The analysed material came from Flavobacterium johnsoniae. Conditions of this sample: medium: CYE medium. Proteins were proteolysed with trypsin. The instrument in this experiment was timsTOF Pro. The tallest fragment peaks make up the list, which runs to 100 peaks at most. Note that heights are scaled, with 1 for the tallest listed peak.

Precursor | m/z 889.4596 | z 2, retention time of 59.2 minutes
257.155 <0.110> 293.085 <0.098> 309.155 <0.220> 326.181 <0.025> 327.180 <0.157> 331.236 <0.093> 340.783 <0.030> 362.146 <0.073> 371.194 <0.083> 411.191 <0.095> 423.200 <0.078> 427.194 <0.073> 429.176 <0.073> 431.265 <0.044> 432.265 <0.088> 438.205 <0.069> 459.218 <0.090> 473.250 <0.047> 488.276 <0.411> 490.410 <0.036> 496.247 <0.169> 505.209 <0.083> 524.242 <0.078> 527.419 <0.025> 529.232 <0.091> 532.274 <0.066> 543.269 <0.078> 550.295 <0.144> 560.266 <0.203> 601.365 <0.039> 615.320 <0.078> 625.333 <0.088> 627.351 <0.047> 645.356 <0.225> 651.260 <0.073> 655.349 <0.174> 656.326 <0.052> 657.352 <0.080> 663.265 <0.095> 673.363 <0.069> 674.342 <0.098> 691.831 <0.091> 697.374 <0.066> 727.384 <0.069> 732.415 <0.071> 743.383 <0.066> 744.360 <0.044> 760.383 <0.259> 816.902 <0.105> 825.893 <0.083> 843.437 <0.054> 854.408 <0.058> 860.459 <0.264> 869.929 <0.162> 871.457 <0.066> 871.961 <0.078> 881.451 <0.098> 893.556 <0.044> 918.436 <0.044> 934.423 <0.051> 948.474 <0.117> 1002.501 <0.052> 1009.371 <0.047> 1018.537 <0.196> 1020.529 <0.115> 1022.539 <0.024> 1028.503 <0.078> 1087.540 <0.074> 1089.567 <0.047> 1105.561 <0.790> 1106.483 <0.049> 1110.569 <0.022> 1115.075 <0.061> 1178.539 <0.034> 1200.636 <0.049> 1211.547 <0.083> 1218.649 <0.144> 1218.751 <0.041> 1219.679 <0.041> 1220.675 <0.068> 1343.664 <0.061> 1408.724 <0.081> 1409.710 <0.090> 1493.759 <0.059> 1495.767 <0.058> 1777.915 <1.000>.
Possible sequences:
1. GGGLSSTISGTQMLGGVQK, probability 99%
Modified residues: none | Share of listed intensity explained: 47% | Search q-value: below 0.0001 | Neutral mass: 1776.905 Da | Order not shown by the fragments: G1-L4, G10-T11, G16-K19
Peak assignments:
mz,ion
431.265,y4
459.218,b6
488.276,y5
532.274,a7
560.266,b7
601.365,y6
645.356,a8
655.349,b8-H2O
673.363,b8
732.415,y7
760.383,b9
843.437,y8-NH3
860.459,y8
918.436,b11
1018.537,y10
1028.503,b12-H2O
1087.540,y11-H2O
1105.561,y11
1200.636,y12-H2O
1218.649,y12
1493.759,y15
1777.915,prec